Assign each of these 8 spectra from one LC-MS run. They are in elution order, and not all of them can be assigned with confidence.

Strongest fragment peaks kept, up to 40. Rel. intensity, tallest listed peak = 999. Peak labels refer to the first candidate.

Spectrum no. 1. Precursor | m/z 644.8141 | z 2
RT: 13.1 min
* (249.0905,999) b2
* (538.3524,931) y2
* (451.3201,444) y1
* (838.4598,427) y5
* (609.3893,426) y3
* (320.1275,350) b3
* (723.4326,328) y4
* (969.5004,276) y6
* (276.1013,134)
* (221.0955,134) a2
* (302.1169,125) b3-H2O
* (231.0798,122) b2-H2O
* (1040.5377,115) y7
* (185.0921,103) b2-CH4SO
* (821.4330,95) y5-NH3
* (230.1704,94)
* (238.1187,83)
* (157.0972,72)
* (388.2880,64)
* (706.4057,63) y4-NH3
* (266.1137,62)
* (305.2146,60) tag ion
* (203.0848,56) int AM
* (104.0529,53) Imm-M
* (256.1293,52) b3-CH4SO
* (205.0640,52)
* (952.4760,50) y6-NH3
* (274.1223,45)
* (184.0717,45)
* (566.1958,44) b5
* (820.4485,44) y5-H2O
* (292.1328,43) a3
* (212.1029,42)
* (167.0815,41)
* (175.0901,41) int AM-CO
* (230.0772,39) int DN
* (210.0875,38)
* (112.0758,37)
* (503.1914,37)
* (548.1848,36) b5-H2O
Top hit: M[+15.9949]TAMDNASK[+304.2071], 99%

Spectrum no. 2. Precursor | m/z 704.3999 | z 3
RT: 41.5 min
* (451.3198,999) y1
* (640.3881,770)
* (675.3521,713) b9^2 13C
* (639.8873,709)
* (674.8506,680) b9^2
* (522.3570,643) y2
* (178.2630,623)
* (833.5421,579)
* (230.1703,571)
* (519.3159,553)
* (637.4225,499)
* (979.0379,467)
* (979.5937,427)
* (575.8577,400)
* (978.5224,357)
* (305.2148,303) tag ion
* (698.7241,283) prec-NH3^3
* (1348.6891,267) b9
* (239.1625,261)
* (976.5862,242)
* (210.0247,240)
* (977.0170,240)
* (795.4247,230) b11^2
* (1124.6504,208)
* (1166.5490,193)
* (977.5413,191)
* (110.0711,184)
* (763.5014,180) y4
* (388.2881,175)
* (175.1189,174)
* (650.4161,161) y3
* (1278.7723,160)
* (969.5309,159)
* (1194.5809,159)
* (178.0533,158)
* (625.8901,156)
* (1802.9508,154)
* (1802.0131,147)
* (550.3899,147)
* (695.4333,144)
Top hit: [+304.2071]-LRNW[+15.9949]ASGQDLQAK[+304.2071], 35%

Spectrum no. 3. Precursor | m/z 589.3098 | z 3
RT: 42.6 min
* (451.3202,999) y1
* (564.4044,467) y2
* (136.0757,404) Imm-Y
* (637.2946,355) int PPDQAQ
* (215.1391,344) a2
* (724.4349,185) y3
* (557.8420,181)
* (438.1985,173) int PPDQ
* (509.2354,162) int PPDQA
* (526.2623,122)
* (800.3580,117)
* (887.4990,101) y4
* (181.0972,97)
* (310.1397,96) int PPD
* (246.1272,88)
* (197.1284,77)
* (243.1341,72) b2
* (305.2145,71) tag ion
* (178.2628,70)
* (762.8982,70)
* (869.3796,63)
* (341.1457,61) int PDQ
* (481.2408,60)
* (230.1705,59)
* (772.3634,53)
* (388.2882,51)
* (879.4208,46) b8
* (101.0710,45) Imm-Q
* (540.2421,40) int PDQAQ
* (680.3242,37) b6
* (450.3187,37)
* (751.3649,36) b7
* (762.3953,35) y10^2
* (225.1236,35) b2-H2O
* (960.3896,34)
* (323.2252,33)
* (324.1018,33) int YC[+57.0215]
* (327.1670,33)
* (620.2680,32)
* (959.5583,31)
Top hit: ELPPDQAQYC[+57.0215]IK[+304.2071], 99%

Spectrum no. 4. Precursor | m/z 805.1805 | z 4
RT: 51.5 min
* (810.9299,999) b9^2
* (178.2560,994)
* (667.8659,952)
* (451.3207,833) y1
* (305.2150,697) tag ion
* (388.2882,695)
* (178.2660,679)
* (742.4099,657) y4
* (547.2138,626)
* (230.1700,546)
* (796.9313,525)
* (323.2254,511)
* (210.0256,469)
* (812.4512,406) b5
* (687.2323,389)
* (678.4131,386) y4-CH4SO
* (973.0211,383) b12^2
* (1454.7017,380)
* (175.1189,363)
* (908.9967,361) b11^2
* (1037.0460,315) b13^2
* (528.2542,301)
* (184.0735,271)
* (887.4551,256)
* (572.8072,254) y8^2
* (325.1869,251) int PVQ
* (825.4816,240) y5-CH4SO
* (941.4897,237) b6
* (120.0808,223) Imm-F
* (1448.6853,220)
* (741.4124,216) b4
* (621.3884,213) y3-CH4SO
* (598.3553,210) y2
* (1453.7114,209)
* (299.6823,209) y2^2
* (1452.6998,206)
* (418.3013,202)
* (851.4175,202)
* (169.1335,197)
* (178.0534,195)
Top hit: [+304.2071]-TTSFAESC[+57.0215]K[+304.2071]PVQQPSAFGSM[+15.9949]K[+304.2071] with an M+1 precursor, 99%

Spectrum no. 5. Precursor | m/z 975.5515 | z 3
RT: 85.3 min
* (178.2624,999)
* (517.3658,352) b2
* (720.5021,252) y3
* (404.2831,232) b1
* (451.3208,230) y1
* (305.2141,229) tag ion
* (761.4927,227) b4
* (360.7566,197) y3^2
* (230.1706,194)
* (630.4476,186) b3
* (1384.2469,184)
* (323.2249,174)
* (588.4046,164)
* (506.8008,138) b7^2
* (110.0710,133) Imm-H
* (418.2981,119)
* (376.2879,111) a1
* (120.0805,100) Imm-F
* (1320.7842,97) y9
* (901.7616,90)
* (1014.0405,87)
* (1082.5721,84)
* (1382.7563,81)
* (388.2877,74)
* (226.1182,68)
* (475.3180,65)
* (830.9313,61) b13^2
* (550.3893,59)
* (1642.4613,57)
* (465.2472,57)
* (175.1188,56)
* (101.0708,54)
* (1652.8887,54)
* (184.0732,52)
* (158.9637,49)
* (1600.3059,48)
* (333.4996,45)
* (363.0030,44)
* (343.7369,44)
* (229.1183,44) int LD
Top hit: [+304.2071]-VLIMHGGLFSEDGVTLDDIRK[+304.2071] with an M+1 precursor, 90%

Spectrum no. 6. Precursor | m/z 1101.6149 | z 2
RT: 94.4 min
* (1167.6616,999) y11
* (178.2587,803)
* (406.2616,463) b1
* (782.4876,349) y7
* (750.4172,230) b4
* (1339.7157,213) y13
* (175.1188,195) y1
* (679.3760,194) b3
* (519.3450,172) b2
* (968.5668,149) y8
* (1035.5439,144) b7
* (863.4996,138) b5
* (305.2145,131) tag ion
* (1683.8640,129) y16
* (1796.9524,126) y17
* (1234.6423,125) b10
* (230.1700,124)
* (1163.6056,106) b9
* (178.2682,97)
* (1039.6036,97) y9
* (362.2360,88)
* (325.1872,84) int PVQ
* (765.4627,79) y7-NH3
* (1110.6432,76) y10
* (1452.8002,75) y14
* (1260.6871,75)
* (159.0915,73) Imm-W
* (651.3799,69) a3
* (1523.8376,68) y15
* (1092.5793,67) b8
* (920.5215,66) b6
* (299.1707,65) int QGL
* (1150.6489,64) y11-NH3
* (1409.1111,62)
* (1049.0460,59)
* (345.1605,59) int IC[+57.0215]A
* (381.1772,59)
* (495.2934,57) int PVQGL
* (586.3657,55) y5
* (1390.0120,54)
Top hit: [+304.2071]-TIC[+57.0215]ALGDGAAWPVQGLIR, 90%

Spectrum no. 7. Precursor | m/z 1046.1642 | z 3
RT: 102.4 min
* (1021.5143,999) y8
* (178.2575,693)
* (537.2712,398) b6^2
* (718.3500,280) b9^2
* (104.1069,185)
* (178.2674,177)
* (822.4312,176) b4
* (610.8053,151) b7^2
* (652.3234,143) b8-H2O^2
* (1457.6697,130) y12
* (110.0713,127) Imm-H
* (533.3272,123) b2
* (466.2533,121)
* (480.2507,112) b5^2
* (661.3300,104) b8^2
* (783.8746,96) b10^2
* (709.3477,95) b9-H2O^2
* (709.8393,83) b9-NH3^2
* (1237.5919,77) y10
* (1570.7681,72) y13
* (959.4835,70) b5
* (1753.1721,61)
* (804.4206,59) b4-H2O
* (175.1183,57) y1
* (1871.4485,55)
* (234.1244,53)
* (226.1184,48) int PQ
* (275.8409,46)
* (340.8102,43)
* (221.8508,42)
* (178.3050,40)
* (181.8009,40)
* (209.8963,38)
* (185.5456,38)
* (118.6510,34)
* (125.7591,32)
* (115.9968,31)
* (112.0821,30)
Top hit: [+304.2071]-LDW[+15.9949]SHNFTNMLGYTDPQFTELMR, 75%

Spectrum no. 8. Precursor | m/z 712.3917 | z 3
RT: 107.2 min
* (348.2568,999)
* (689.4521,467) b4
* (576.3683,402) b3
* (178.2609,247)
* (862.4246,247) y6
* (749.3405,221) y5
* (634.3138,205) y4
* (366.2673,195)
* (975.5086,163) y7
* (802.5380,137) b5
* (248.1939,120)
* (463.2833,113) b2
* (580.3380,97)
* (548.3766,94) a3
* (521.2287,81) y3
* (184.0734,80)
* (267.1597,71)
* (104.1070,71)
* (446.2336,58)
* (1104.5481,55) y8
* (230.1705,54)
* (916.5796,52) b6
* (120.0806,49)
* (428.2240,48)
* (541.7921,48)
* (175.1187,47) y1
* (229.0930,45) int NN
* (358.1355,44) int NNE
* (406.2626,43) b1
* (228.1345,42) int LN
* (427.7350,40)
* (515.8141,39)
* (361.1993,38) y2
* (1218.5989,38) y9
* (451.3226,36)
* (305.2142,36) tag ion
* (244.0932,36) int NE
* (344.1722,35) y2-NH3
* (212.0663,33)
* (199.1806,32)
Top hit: [+304.2071]-TGILLNNELLDLC[+57.0215]WR with an M+1 precursor, 99%

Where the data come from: organism=Mus musculus. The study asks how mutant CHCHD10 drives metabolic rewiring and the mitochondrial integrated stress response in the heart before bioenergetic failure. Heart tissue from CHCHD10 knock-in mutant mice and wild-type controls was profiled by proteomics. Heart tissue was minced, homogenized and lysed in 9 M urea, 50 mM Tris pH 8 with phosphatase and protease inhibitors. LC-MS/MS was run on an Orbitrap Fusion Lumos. Sample details: material: heart. Enzyme used for proteolysis: trypsin. Instrument = Orbitrap Fusion Lumos; fragmentation = HCD.